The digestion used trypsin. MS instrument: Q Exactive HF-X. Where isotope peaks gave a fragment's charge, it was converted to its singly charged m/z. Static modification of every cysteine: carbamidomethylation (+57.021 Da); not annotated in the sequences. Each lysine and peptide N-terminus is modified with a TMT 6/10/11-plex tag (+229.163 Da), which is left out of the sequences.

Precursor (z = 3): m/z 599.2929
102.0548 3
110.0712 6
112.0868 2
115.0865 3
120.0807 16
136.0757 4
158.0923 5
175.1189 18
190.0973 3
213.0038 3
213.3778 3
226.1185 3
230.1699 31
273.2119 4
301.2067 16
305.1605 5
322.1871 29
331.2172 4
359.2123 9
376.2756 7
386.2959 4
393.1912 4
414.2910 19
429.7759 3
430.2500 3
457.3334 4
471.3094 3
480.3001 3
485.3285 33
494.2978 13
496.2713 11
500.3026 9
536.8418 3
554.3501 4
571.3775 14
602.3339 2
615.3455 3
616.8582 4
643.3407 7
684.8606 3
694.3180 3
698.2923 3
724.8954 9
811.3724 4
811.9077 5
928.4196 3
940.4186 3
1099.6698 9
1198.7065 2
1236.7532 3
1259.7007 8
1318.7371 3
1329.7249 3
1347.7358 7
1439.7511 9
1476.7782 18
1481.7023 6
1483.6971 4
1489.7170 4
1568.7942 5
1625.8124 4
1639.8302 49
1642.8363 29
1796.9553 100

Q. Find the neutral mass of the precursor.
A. With 1.00728 as the proton mass, (m/z − 1.00728) × 3 = 1794.857 Da.

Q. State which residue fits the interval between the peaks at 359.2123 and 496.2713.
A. They sit 137.0590 apart, and that matches histidine (H) (residue mass 137.0589).

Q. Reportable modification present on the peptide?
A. Negative.

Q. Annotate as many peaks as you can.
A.
175.1189 y1
393.1912 y3
694.3180 y6
928.4196 y8
359.2123 b1
496.2713 b2
643.3407 b3
811.3724 b12(2+)
158.0923 y1-17
331.2172 a1
615.3455 a3
102.0548 imm. E
110.0712 imm. H
112.0868 imm. R-17
120.0807 imm. F
136.0757 imm. Y
230.1699 whole tag

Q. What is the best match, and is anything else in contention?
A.
1. EHFPQAYSVDMSR, probability 99%

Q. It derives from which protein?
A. Tyrosine-protein phosphatase non-receptor type 23 (PTPN23, Q9H3S7), residues 159 to 171.

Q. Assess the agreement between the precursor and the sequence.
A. With a calculated m/z of 599.2927, the error comes to +0.4 ppm.

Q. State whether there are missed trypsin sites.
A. Count: 0.